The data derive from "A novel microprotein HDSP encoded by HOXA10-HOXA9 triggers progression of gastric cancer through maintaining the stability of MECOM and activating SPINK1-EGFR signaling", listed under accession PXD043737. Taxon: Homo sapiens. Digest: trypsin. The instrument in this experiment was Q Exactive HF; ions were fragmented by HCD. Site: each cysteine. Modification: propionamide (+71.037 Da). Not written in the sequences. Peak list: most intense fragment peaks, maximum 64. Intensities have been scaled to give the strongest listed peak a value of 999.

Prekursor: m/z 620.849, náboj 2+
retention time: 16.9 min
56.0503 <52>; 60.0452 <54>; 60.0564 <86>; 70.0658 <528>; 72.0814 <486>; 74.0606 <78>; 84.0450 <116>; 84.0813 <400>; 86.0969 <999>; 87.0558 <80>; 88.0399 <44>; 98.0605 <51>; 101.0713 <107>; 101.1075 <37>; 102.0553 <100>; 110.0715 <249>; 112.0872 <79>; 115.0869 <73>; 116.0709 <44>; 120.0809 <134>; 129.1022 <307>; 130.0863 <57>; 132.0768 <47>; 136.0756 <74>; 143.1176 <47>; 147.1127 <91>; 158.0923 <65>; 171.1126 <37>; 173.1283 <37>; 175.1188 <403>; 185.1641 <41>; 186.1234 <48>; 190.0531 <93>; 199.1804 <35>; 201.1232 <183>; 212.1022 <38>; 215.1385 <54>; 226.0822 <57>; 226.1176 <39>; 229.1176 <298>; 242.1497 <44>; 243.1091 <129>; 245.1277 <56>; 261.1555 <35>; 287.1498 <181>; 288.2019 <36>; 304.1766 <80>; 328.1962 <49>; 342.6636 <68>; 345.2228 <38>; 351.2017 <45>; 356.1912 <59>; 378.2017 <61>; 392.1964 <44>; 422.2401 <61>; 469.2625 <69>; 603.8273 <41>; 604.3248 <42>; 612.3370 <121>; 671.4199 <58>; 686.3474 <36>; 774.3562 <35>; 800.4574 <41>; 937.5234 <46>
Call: FRHENVIGIR [firm, 99%]
PTMs: none
Elemental formula: C55H89N19O14
Calculated monoisotopic mass: 1239.6836 Da
Backbone bonds with an ion: 8 of 9
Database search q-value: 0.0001
Protein's organism: Homo sapiens
Observed mass: 1239.683 Da
Fragment annotation:
ion	m/z
y1	175.12
y2	288.20
y3	345.22
y6	671.42
y7	800.46
y8	937.52
y8++	469.26
b2	304.18
b5++	342.66
b6++	392.20
y1-NH3	158.09
y3-NH3	328.20
b2-NH3	287.15
p-NH3++	612.34
int IG-CO	143.12
int IG	171.11
imm V	72.08
imm E-H2O	84.05
imm L/I	86.10
imm N	87.06
imm E	102.06
imm H	110.07
imm R-NH3	112.09
imm F	120.08